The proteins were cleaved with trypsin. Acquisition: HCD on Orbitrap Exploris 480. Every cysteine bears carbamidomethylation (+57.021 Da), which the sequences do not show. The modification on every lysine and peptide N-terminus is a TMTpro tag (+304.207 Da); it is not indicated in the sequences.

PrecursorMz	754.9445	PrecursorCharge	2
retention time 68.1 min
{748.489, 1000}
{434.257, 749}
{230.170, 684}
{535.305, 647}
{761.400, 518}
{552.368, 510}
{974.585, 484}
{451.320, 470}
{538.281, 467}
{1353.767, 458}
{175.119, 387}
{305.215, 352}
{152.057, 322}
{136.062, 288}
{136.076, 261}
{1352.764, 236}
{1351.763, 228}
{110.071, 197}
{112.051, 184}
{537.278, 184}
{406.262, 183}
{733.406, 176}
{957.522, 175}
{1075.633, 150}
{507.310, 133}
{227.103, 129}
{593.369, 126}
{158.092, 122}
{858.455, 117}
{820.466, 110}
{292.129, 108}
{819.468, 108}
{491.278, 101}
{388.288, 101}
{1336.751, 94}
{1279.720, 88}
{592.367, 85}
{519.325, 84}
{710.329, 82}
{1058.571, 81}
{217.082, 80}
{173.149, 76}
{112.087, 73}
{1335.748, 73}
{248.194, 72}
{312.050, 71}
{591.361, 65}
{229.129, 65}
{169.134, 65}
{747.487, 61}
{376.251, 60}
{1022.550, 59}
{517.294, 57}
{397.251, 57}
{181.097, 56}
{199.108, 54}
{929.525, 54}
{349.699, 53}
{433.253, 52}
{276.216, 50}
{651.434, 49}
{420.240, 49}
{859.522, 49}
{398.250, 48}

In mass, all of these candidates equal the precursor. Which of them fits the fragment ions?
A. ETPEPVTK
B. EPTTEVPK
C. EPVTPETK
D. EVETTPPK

A, i.e. ETPEPVTK.

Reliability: 0.99
Marked peaks:
748.489	y4
434.257	b1
535.305	b2
761.400	b4
552.368	y2
974.585	y6
451.320	y1
305.215	whole tag
406.262	a1
733.406	a4
957.522	b6
1075.633	y7
507.310	a2
227.103	PE internal
858.455	b5
1058.571	b7
517.294	b2-H2O
181.097	TP-H2O internal
199.108	TP internal
929.525	a6
651.434	y3
859.522	y5-H2O